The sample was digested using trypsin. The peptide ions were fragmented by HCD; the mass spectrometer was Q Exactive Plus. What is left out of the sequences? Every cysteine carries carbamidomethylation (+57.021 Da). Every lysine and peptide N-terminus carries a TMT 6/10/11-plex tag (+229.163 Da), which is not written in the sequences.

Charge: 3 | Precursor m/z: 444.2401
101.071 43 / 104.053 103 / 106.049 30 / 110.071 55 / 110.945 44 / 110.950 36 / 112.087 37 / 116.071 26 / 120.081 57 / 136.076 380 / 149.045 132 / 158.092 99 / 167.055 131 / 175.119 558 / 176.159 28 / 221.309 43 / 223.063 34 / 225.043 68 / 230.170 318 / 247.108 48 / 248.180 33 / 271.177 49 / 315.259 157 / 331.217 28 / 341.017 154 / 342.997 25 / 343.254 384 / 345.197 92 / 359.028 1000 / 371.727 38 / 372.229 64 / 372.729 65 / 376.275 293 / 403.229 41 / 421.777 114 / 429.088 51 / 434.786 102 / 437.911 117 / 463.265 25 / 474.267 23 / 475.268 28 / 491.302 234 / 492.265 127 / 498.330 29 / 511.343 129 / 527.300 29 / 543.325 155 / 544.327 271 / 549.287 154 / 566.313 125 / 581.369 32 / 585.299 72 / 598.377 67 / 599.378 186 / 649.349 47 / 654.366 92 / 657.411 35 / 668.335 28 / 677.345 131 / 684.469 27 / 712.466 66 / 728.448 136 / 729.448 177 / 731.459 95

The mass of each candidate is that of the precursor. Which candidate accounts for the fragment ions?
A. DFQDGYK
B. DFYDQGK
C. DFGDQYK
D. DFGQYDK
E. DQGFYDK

Selected: D, DFGQYDK. b and y ions matched to peaks: 3 for A, 3 for B, 4 for C, 7 for D and 5 for E.

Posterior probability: 0.99
Ions assigned: 376.275 [y1]; 491.302 [y2]; 654.366 [y3]; 345.197 [b1]; 492.265 [b2]; 549.287 [b3]; 677.345 [b4]; 649.349 [a4]; 101.071 [imm Q]; 120.081 [imm F]; 136.076 [imm Y]; 230.170 [cleaved tag]